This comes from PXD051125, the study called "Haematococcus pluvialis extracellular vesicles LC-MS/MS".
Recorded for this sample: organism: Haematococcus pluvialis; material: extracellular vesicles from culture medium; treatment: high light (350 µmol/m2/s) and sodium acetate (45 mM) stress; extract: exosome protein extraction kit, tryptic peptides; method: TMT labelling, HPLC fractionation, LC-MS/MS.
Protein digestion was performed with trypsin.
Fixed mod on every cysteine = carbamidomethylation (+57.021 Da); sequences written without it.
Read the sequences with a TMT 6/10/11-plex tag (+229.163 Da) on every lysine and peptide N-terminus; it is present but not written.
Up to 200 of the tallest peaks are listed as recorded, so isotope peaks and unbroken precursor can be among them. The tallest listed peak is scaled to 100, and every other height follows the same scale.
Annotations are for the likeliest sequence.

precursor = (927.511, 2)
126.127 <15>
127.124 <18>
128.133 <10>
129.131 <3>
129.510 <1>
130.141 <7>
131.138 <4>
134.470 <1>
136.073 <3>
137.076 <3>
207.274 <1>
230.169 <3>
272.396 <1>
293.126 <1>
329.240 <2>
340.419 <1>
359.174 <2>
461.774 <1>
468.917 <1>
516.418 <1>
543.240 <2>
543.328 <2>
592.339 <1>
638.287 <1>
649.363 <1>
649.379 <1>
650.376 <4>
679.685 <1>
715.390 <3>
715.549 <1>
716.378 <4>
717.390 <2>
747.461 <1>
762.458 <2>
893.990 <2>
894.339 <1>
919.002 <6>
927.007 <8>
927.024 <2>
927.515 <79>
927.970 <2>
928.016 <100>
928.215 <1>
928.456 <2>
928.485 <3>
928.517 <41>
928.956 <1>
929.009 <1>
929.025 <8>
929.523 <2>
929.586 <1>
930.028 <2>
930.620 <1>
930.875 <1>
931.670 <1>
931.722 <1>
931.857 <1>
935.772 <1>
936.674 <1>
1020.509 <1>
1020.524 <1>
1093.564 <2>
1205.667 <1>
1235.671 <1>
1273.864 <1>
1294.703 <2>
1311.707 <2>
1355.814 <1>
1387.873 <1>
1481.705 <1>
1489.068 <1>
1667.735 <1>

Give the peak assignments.
precursor++ 13C = 928.016, precursor++ = 927.515, tag reporter = 127.124, tag reporter = 126.127, tag reporter = 128.133, tag reporter = 130.141, precursor-NH3++ = 919.002, tag reporter = 131.138, imm(Y) = 136.073, b5 = 715.390, tag ion = 230.169, tag reporter = 129.131, b3 = 543.328, b1 = 329.240, y5 = 762.458, y10 = 1311.707, y10-NH3 = 1294.703, y3 = 592.339, y4 = 649.379, b9 = 1205.667

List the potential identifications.
VVDGDTLYIGSEK, probability 98%